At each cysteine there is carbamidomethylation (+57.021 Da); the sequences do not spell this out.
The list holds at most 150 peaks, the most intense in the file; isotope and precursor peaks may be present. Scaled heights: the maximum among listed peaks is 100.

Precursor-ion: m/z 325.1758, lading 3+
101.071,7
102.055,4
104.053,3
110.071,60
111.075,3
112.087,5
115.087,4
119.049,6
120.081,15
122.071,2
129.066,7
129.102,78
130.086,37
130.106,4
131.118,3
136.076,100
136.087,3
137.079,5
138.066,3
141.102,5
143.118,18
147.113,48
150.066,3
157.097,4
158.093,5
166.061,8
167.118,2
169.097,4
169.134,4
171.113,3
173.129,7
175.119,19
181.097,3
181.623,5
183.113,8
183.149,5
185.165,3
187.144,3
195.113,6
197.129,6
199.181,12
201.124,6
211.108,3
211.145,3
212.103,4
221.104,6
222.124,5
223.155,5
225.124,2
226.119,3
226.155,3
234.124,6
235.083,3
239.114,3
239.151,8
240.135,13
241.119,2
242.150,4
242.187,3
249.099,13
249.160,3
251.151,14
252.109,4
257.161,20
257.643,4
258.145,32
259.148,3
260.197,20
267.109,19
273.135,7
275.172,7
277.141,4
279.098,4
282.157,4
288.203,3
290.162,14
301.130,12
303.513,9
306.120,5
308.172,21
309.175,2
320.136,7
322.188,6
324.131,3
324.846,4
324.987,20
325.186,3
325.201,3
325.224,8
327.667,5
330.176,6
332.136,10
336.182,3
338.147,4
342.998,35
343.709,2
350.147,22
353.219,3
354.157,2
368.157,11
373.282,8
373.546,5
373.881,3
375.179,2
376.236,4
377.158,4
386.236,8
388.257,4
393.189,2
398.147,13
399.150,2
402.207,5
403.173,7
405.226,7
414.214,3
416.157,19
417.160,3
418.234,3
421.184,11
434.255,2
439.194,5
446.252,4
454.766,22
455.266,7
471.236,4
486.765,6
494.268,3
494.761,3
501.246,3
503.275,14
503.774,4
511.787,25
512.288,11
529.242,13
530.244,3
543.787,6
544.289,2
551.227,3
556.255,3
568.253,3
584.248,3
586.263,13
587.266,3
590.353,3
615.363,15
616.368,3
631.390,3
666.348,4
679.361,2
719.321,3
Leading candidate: GLHYDIQK
How sure: 99%
Elemental formula: C44H68N12O13; Calculated mass: 972.5029 Da; Error: +2.8 ppm; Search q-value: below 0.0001; Protein match: 5'-nucleotidase domain containing 2 (Nt5dc2, A0A8C2QP27); Position in protein: 153-160; Species: Cricetulus griseus; Measured neutral mass: 972.506 Da; Residues the ladder does not order: G1-L2
Identified fragments: imm. Q at 101.071; imm. H at 110.071; imm. H 13C at 111.075; y1-H2O at 129.102; y1-NH3 at 130.086; y1-H2O 13C at 130.106; imm. Y at 136.076; imm. Y 13C at 137.079; a2 at 143.118; y1 at 147.113; b2 at 171.113; y2-H2O at 257.161; y2-NH3 at 258.145; y2-NH3 13C at 259.148; y2 at 275.172; b3-H2O at 290.162; b3 at 308.172; b3 13C at 309.175; y3 at 388.257; y6^2 at 402.207; LHY internal at 414.214; HYD internal at 416.157; HYD internal 13C at 417.160; b4 at 471.236; LHYD internal at 529.242; LHYD internal 13C at 530.244; b5-H2O at 568.253; b5 at 586.263; b5 13C at 587.266; y5 at 666.348

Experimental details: This sample is of Cricetulus griseus origin. The peptides result from digestion with trypsin. Tandem mass spectra were obtained on Orbitrap Eclipse by means of HCD fragmentation.